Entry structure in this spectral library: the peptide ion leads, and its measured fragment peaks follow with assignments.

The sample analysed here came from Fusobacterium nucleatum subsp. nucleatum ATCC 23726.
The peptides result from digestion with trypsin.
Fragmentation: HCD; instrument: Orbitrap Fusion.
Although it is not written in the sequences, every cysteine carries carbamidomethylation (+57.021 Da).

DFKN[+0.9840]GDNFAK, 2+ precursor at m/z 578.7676
110.071; 92 / 120.081; 368 (imm(F)) / 129.102; 999 (y1-H2O+) / 130.086; 179 (y1-NH3+) / 131.081; 77
136.076; 160 / 147.113; 319 (y1+) / 149.172; 88 / 159.076; 86 / 186.124; 163
187.144; 80 / 200.140; 69 (y2-H2O+) / 214.119; 83 / 218.150; 143 (y2+) / 228.135; 135
235.108; 388 (a2+) / 254.150; 113 / 265.192; 146 / 293.187; 71 / 428.239; 227
439.293; 124 / 447.721; 87 (y8++) / 477.773; 81 / 479.264; 91 (y4+) / 484.781; 124
498.779; 108 / 534.797; 131 / 571.832; 238 / 591.338; 106 / 591.839; 118
605.335; 78 / 621.367; 120 / 651.312; 217 (y6+) / 678.388; 119 / 678.890; 154
680.387; 226 / 704.371; 88 / 766.340; 588 (y7+) / 894.436; 121 (y8+) / 917.485; 69
Confidence: 99%

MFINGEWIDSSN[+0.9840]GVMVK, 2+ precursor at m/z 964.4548
159.092; 159 (imm(W)) / 172.072; 113 (internal NG) / 173.454; 166 / 175.119; 185 / 187.144; 90
206.100; 178 / 215.139; 114 / 228.135; 301 (internal IN) / 233.165; 288 (internal FI-CO) / 246.182; 162 (y2+)
251.122; 999 (a2+) / 254.150; 129 / 258.145; 107 / 261.160; 152 (internal FI) / 279.117; 679 (b2+)
285.156; 91 (internal ING) / 288.138; 98 (internal GVM) / 288.204; 262 / 301.115; 186 (internal NGE) / 357.178; 219
369.178; 90 / 377.223; 211 (y3+) / 403.165; 93 (internal N[+0.9840]GVM) / 533.313; 495 (y5+) / 648.340; 255 (y6+)
735.374; 143 (y7+) / 822.406; 315 (y8+) / 920.461; 120 / 937.433; 410 (y9+) / 1050.518; 239 (y10+)
1125.628; 127 / 1126.632; 210 / 1165.552; 137 / 1166.556; 199 / 1236.598; 192 (y11+)
1313.627; 90 / 1343.683; 172 / 1422.663; 91 (y13+) / 1456.769; 96 / 1709.751; 100
Confidence: 99%

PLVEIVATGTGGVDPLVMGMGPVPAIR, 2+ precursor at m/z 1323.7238
173.452; 344 / 175.119; 105 (y1+) / 183.149; 297 (a2+) / 185.165; 47 (internal LV-CO) / 201.124; 64 (internal VE-CO)
211.144; 498 (b2+) / 213.160; 55 (internal LV) / 217.082; 45 / 229.119; 134 (internal VE) / 243.134; 61 (internal EI)
244.166; 52 / 310.213; 387 (b3+) / 333.193; 46 / 342.183; 62 / 342.204; 156 (internal LVE)
393.250; 70 / 411.261; 118 (a4+) / 421.246; 57 (b4-H2O+) / 439.256; 939 (b4+) / 456.294; 219 (y4+)
524.346; 156 (a5+) / 538.325; 51 / 543.330; 92 / 552.341; 473 (b5+) / 651.409; 139 (b6+)
709.437; 139 (y7+) / 722.447; 77 (b7+) / 897.497; 141 (y9+) / 979.010; 53 / 1028.538; 169 (y10+)
1127.609; 86 (y11+) / 1337.745; 999 (y13+) / 1452.770; 104 (y14+) / 1453.774; 112 (y14+ isotope) / 1608.864; 70 (y16+)
1665.882; 109 (y17+) / 1766.928; 59 (y18+) / 1823.953; 130 (y19+) / 1925.004; 95 (y20+) / 1996.031; 79 (y21+)
Confidence: 99%

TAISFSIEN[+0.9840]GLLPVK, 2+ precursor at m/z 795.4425
136.076; 186 / 145.097; 289 (a2+) / 147.113; 455 (y1+) / 157.134; 316 (internal AI-CO) / 169.134; 182 (internal PV-CO)
173.092; 460 (b2+) / 173.455; 196 / 180.102; 111 / 185.129; 171 (internal AI) / 197.129; 197 (internal PV)
199.181; 122 / 201.124; 192 (internal IS) / 207.113; 124 (internal SF-CO) / 228.135; 148 / 235.108; 128 (internal SF)
242.151; 132 / 246.182; 214 (y2+) / 286.177; 125 (b3+) / 300.132; 141 / 343.235; 999 (y3+)
355.198; 183 (b4-H2O+) / 389.183; 126 / 456.319; 202 (y4+) / 626.425; 319 (y6+) / 644.374; 191
741.451; 342 (y7+) / 870.494; 250 (y8+) / 882.506; 466 / 901.474; 168 / 915.525; 130
983.578; 133 (y9+) / 995.589; 441 / 1014.592; 158 / 1066.662; 246 / 1070.609; 244 (y10+)
1094.657; 353 / 1143.636; 209 / 1194.720; 129 / 1222.714; 299 / 1304.709; 172 (y12+)
Confidence: 99%